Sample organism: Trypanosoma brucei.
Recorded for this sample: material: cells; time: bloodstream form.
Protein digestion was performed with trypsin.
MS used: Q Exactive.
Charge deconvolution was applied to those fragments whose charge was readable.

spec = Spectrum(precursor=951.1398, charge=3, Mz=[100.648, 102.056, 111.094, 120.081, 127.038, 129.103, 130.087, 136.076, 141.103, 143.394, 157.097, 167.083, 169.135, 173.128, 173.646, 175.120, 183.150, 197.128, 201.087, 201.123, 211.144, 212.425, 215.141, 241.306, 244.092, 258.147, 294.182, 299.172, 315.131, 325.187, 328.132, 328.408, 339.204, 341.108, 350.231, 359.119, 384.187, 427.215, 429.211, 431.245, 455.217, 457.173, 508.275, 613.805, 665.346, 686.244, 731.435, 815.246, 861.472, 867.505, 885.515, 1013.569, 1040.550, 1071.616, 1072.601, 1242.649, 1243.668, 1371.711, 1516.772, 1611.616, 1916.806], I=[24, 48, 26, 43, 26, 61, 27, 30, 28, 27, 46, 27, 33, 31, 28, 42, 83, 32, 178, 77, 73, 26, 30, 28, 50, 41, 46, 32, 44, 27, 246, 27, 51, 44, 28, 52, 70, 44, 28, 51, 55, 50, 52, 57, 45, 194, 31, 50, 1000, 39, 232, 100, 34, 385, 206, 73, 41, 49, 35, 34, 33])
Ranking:
1) C[Carbamidomethyl]LAENDYVTTLSLEGNPIPEEVIFK (toss-up, 60%)
2) another sequence or form (toss-up, 40%)
Measured neutral mass: 2850.398 Da
Explained peaks: 102.056 (E immonium), 120.081 (F immonium), 129.103 (y1-H2O), 130.087 (y1-NH3), 136.076 (Y immonium), 294.182 (y2), 315.131 (internal-AEN), 325.187 (internal-NPI), 341.108 (internal-END-H2O), 359.119 (internal-END), 431.245 (y7 2+), 455.217 (internal-PEEV), 686.244 (b6-NH3), 861.472 (y7), 1071.616 (y9), 1242.649 (y11), 1371.711 (y12)